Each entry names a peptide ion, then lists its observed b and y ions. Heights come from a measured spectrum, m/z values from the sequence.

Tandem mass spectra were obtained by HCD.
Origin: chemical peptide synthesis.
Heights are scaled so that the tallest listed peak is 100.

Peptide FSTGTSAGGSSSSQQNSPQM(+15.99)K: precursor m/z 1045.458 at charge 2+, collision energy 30
mz:147.11; h:5; assignment:y1
mz:235.11; h:11; assignment:b2
mz:294.15; h:21; assignment:y2
mz:519.26; h:100; assignment:y4
mz:606.29; h:25; assignment:y5
mz:652.29; h:7; assignment:b7
mz:720.33; h:19; assignment:y6
mz:848.39; h:8; assignment:y7
mz:976.45; h:10; assignment:y8
mz:1027.43; h:9; assignment:b12
mz:1063.48; h:12; assignment:y9
mz:1150.52; h:20; assignment:y10
mz:1237.55; h:20; assignment:y11
mz:1381.60; h:11; assignment:y13
mz:1438.62; h:24; assignment:y14
mz:1509.66; h:25; assignment:y15

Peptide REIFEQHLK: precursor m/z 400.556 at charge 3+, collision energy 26
mz:147.11; h:22; assignment:y1
mz:199.13; h:2; assignment:y3++
mz:260.20; h:10; assignment:y2
mz:263.16; h:2; assignment:y4++
mz:286.15; h:26; assignment:b2
mz:397.26; h:19; assignment:y3
mz:399.24; h:100; assignment:b3
mz:401.22; h:46; assignment:y6++
mz:470.74; h:10; assignment:b7++
mz:525.31; h:16; assignment:y4
mz:527.28; h:2; assignment:b8++
mz:546.30; h:47; assignment:b4
mz:654.36; h:34; assignment:y5
mz:675.35; h:21; assignment:b5
mz:801.43; h:8; assignment:y6
mz:803.40; h:17; assignment:b6

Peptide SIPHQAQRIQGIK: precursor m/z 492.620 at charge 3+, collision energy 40
mz:147.11; h:100; assignment:y1
mz:159.11; h:14; assignment:y3++
mz:201.12; h:42; assignment:b2
mz:260.20; h:13; assignment:y2
mz:317.22; h:18; assignment:y3
mz:435.24; h:10; assignment:b4
mz:457.28; h:14; assignment:y8++
mz:521.31; h:30; assignment:y9++
mz:563.29; h:15; assignment:b5
mz:580.32; h:7; assignment:b10++
mz:589.84; h:99; assignment:y10++
mz:638.37; h:57; assignment:y11++
mz:913.56; h:47; assignment:y8
mz:1041.62; h:51; assignment:y9

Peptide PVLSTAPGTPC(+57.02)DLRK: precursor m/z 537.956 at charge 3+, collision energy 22
mz:147.11; h:4; assignment:y1
mz:197.13; h:38; assignment:b2
mz:310.21; h:13; assignment:b3
mz:394.71; h:28; assignment:y6++
mz:397.24; h:3; assignment:b4
mz:416.30; h:2; assignment:y3
mz:445.23; h:1; assignment:y7++
mz:498.29; h:2; assignment:b5
mz:522.27; h:25; assignment:y9++
mz:557.79; h:9; assignment:y10++
mz:569.33; h:9; assignment:b6
mz:608.31; h:12; assignment:y11++
mz:651.83; h:38; assignment:y12++
mz:691.36; h:3; assignment:y5
mz:708.37; h:100; assignment:y13++
mz:757.90; h:11; assignment:y14++
mz:788.41; h:16; assignment:y6
mz:824.45; h:2; assignment:b9
mz:1043.53; h:4; assignment:y9

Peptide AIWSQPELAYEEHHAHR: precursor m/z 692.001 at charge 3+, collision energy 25
mz:175.12; h:2; assignment:y1
mz:185.13; h:10; assignment:b2
mz:312.18; h:1; assignment:y2
mz:329.17; h:1; assignment:y5++
mz:371.21; h:6; assignment:b3
mz:383.21; h:2; assignment:y3
mz:393.69; h:1; assignment:y6++
mz:458.21; h:1; assignment:y7++
mz:458.24; h:4; assignment:b4
mz:520.27; h:2; assignment:y4
mz:539.74; h:2; assignment:y8++
mz:575.26; h:2; assignment:y9++
mz:586.30; h:4; assignment:b5
mz:631.80; h:3; assignment:y10++
mz:657.33; h:2; assignment:y5
mz:696.33; h:1; assignment:y11++
mz:744.85; h:100; assignment:y12++
mz:786.38; h:1; assignment:y6
mz:808.88; h:11; assignment:y13++
mz:812.39; h:1; assignment:b7
mz:852.40; h:40; assignment:y14++
mz:915.42; h:1; assignment:y7
mz:945.44; h:43; assignment:y15++
mz:1001.98; h:1; assignment:y16++
mz:1078.48; h:2; assignment:y8
mz:1149.52; h:1; assignment:y9
mz:1262.60; h:1; assignment:y10
mz:1488.70; h:1; assignment:y12

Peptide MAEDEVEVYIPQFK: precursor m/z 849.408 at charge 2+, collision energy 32
mz:147.11; h:2; assignment:y1
mz:203.08; h:14; assignment:b2
mz:294.18; h:13; assignment:y2
mz:332.13; h:6; assignment:b3
mz:422.24; h:2; assignment:y3
mz:447.15; h:7; assignment:b4
mz:519.29; h:100; assignment:y4
mz:576.20; h:5; assignment:b5
mz:632.38; h:10; assignment:y5
mz:675.27; h:3; assignment:b6
mz:795.44; h:11; assignment:y6
mz:804.31; h:3; assignment:b7
mz:894.51; h:8; assignment:y7
mz:903.38; h:2; assignment:b8
mz:1023.55; h:13; assignment:y8
mz:1066.44; h:1; assignment:b9
mz:1122.62; h:5; assignment:y9
mz:1251.66; h:2; assignment:y10
mz:1366.69; h:2; assignment:y11
mz:1495.73; h:1; assignment:y12
mz:1566.77; h:1; assignment:y13

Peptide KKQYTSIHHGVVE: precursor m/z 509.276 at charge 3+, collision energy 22
mz:129.10; h:6; assignment:b2++
mz:148.06; h:57; assignment:y1
mz:247.13; h:31; assignment:y2
mz:257.20; h:1; assignment:b2
mz:325.19; h:1; assignment:b5++
mz:339.17; h:1; assignment:y6++
mz:368.70; h:1; assignment:b6++
mz:395.71; h:1; assignment:y7++
mz:403.22; h:1; assignment:y4
mz:425.25; h:2; assignment:b7++
mz:439.23; h:1; assignment:y8++
mz:489.75; h:1; assignment:y9++
mz:493.77; h:2; assignment:b8++
mz:540.28; h:2; assignment:y5
mz:548.32; h:1; assignment:b4
mz:562.30; h:5; assignment:b9++
mz:590.81; h:8; assignment:b10++
mz:635.31; h:2; assignment:y11++
mz:640.35; h:93; assignment:b11++
mz:677.34; h:2; assignment:y6
mz:689.88; h:100; assignment:b12++
mz:699.36; h:8; assignment:y12++
mz:790.42; h:1; assignment:y7
mz:877.45; h:1; assignment:y8
mz:986.54; h:1; assignment:b8

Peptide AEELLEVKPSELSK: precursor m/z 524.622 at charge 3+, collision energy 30
mz:147.11; h:18; assignment:y1
mz:201.09; h:46; assignment:b2
mz:234.14; h:9; assignment:y2
mz:330.13; h:11; assignment:b3
mz:330.68; h:3; assignment:y6++
mz:347.23; h:6; assignment:y3
mz:394.73; h:3; assignment:y7++
mz:443.21; h:2; assignment:b4
mz:444.26; h:5; assignment:y8++
mz:508.78; h:12; assignment:y9++
mz:565.33; h:38; assignment:y10++
mz:621.87; h:33; assignment:y11++
mz:660.36; h:39; assignment:y6
mz:686.39; h:100; assignment:y12++
mz:750.91; h:26; assignment:y13++
mz:788.45; h:16; assignment:y7
mz:887.52; h:12; assignment:y8
mz:1016.56; h:9; assignment:y9
mz:1129.65; h:4; assignment:y10

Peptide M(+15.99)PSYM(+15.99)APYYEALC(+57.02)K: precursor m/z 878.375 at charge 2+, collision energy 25
mz:147.11; h:3; assignment:y1
mz:245.10; h:23; assignment:b2
mz:307.14; h:33; assignment:y2
mz:332.13; h:6; assignment:b3
mz:420.23; h:12; assignment:y3
mz:491.26; h:18; assignment:y4
mz:495.19; h:6; assignment:b4
mz:522.25; h:5; assignment:y8++
mz:620.31; h:12; assignment:y5
mz:631.28; h:6; assignment:y10++
mz:642.23; h:17; assignment:b5
mz:713.26; h:20; assignment:b6
mz:756.33; h:12; assignment:y12++
mz:783.37; h:6; assignment:y6
mz:804.86; h:19; assignment:y13++
mz:1043.49; h:100; assignment:y8
mz:1114.52; h:45; assignment:y9
mz:1261.56; h:24; assignment:y10
mz:1424.62; h:13; assignment:y11
mz:1449.61; h:4; assignment:b12
mz:1511.65; h:9; assignment:y12

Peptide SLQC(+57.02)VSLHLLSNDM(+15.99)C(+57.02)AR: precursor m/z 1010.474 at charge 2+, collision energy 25
mz:175.12; h:12; assignment:y1
mz:201.12; h:2; assignment:b2
mz:329.18; h:6; assignment:b3
mz:406.19; h:4; assignment:y3
mz:489.21; h:14; assignment:b4
mz:553.22; h:20; assignment:y4
mz:588.28; h:12; assignment:b5
mz:616.78; h:4; assignment:y10++
mz:668.25; h:5; assignment:y5
mz:673.32; h:2; assignment:y11++
mz:675.31; h:5; assignment:b6
mz:716.84; h:5; assignment:y12++
mz:766.37; h:3; assignment:y13++
mz:782.29; h:11; assignment:y6
mz:788.40; h:4; assignment:b7
mz:846.39; h:9; assignment:y14++
mz:869.32; h:35; assignment:y7
mz:910.42; h:17; assignment:y15++
mz:925.46; h:30; assignment:b8
mz:982.41; h:100; assignment:y8
mz:1038.54; h:39; assignment:b9
mz:1095.49; h:25; assignment:y9
mz:1151.62; h:29; assignment:b10
mz:1232.55; h:37; assignment:y10
mz:1238.66; h:4; assignment:b11
mz:1345.64; h:8; assignment:y11
mz:1352.70; h:3; assignment:b12
mz:1432.67; h:29; assignment:y12
mz:1467.73; h:12; assignment:b13
mz:1531.74; h:4; assignment:y13
mz:1691.77; h:3; assignment:y14
mz:1845.83; h:4; assignment:b16

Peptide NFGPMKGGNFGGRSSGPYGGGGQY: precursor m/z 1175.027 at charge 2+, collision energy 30
mz:262.12; h:36; assignment:b2
mz:310.14; h:4; assignment:y2
mz:319.14; h:20; assignment:b3
mz:367.16; h:3; assignment:y3
mz:416.19; h:5; assignment:b4
mz:481.20; h:3; assignment:y5
mz:538.23; h:26; assignment:y6
mz:547.23; h:20; assignment:b5
mz:675.33; h:18; assignment:b6
mz:701.29; h:6; assignment:y7
mz:732.35; h:22; assignment:b7
mz:747.85; h:5; assignment:b15++
mz:776.36; h:13; assignment:b16++
mz:789.37; h:17; assignment:b8
mz:798.34; h:28; assignment:y8
mz:855.36; h:25; assignment:y9
mz:901.91; h:31; assignment:y19++
mz:903.41; h:14; assignment:b9
mz:906.42; h:18; assignment:b18++
mz:934.93; h:12; assignment:b19++
mz:942.40; h:6; assignment:y10
mz:963.44; h:13; assignment:b20++
mz:967.43; h:6; assignment:y20++
mz:991.95; h:9; assignment:b21++
mz:1015.96; h:60; assignment:y21++
mz:1020.46; h:10; assignment:b22++
mz:1044.47; h:100; assignment:y22++
mz:1050.48; h:9; assignment:b10
mz:1084.49; h:32; assignment:b23++
mz:1118.01; h:27; assignment:y23++
mz:1185.53; h:4; assignment:y12
mz:1242.55; h:12; assignment:y13
mz:1299.57; h:34; assignment:y14
mz:1320.63; h:4; assignment:b13
mz:1446.64; h:20; assignment:y15
mz:1494.69; h:8; assignment:b15
mz:1551.71; h:8; assignment:b16
mz:1560.68; h:7; assignment:y16
mz:1617.70; h:16; assignment:y17
mz:1674.73; h:70; assignment:y18
mz:1802.82; h:8; assignment:y19